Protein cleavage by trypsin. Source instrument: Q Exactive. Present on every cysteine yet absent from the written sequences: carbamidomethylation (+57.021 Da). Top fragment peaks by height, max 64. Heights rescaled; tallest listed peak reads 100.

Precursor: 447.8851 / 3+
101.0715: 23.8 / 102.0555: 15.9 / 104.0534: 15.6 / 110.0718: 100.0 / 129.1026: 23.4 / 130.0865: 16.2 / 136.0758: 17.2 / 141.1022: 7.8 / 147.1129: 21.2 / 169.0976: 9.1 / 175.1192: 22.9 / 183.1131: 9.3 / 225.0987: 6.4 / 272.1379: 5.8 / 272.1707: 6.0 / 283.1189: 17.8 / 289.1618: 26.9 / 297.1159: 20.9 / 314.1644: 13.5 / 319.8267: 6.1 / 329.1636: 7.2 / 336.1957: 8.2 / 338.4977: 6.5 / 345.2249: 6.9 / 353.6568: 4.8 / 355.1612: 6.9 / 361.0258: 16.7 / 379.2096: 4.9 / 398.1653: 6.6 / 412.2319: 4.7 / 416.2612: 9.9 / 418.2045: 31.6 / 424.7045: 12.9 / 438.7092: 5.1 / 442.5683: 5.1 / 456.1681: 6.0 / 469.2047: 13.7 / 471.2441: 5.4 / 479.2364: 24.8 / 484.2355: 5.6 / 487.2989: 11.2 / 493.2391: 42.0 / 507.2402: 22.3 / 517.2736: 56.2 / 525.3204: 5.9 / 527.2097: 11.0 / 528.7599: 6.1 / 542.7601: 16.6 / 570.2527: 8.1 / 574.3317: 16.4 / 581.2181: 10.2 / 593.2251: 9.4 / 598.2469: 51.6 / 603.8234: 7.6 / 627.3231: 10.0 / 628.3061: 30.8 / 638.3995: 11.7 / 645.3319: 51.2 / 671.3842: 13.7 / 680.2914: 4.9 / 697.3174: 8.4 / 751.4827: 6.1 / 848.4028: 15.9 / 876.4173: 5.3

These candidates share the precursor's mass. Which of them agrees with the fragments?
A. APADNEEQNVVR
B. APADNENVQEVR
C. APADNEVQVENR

C
Series b and y, matched ions: 6 for A, 5 for B and 10 for C.

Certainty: 0.99
Annotated peaks: 175.12 = y1, 289.16 = y2, 418.20 = y3, 517.27 = y4, 645.33 = y5, 169.10 = b2, 355.16 = b4, 469.20 = b5, 598.25 = b6, 697.32 = b7, 272.14 = y2-NH3, 627.32 = y5-H2O, 628.31 = y5-NH3, 314.16 = y5-H2O^2, 542.76 = y9-H2O^2, 581.22 = b6-NH3, 680.29 = b7-NH3, 141.10 = a2, 570.25 = a6, 398.17 = int(PADN), 527.21 = int(PADNE), 101.07 = Q immonium, 102.06 = E immonium
Likely co-fragmented peptide: HSCAHLLGHAIK (3+, m/z 448.57): 147.11 = y1, 225.10 = b2, 456.17 = b4, 525.32 = y5, 593.23 = b5, 638.40 = y6, 751.48 = y7, 876.42 = b8